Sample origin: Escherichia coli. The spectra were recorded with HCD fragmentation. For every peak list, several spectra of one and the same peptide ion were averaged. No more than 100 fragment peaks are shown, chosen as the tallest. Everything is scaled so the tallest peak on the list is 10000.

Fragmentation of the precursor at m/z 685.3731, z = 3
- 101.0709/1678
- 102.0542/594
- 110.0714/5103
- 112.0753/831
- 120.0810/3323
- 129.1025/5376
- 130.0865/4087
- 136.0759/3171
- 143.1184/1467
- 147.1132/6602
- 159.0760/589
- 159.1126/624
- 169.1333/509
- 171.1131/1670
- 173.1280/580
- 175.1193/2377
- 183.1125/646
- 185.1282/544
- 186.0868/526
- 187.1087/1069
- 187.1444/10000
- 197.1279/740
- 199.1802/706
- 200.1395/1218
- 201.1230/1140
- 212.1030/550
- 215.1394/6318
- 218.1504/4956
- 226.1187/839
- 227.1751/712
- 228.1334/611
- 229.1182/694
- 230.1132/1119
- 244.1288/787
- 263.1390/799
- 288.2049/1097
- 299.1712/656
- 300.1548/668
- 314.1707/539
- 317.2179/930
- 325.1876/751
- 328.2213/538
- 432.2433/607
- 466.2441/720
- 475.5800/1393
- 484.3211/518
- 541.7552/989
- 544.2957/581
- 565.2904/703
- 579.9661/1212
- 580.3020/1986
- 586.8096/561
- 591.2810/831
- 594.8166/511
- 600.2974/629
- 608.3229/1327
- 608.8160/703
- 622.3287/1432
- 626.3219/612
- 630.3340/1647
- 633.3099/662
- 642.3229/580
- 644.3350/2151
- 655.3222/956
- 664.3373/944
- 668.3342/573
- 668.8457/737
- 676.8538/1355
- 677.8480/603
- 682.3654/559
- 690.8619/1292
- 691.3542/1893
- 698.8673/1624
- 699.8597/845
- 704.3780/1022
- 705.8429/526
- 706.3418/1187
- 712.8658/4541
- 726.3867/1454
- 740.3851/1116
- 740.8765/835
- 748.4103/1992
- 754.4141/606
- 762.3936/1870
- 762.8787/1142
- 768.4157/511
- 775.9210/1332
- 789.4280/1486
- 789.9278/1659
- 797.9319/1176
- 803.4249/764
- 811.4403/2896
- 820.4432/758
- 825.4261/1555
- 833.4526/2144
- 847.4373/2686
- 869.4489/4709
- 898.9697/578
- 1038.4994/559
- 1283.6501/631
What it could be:
- TLLTQVAPPGVTAHVVDVAK, carrying a potassium ion in place of a proton (+37.956 Da) at an undetermined site, 0.90
Peaks accounted for: a2 = 187.1444; y1 = 147.1132; b2 = 215.1394; y1-H2O = 129.1025; imm. H = 110.0714; y2 = 218.1504; b17++ = 869.4489; y1-NH3 = 130.0865; y14-NH3++ = 691.3542; imm. Q = 101.0709; y14-H2O++ = 690.8619; y2-H2O = 200.1395; y2-NH3 = 201.1230; y15-H2O++ = 740.3851; y13-H2O++ = 655.3222; y13++ = 664.3373; y3 = 317.2179; y14++ = 699.8597; y15-NH3++ = 740.8765; b2-H2O = 197.1279; QVA internal = 299.1712; y3++ = 159.1126; y6 = 668.3342; b3 = 328.2213